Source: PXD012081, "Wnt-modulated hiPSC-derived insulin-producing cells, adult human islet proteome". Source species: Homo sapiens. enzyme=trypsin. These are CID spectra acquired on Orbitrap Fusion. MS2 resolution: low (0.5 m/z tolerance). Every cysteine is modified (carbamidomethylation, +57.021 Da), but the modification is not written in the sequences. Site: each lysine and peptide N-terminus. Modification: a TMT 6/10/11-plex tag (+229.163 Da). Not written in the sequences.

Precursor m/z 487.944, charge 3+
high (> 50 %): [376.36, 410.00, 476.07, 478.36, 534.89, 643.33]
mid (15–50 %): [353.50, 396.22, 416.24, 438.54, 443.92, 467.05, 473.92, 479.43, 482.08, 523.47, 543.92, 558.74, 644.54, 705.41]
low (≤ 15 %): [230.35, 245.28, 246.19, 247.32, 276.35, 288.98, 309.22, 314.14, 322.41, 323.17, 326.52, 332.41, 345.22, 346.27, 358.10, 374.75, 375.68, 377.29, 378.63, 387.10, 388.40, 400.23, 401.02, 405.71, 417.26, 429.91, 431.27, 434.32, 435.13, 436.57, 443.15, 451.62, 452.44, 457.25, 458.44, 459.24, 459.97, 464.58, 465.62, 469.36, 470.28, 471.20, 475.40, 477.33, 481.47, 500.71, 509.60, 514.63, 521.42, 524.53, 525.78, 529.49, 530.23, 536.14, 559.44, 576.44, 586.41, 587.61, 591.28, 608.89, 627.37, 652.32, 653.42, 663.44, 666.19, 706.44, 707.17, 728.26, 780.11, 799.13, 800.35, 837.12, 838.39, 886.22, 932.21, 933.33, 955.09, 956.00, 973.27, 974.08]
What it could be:
1. QYMFSSLK: probable, 85%
PTMs: only the fixed ones
Cleavages seen: 4 of 7
Precursor neutral mass: 1460.810 Da
Order taken from the database: Q1-M3, S6-L7
Explained peaks: 332.41 y4^2, 376.36 y1, 377.29 y1 iso1, 400.23 b4^2, 405.71 y5^2, 443.92 b5^2, 478.36 b6-H2O^2, 482.08 prec-H2O^3, 534.89 b7-H2O^2, 543.92 b7^2, 559.44 y3-NH3, 576.44 y3, 652.32 b3, 653.42 b3 iso1, 663.44 y4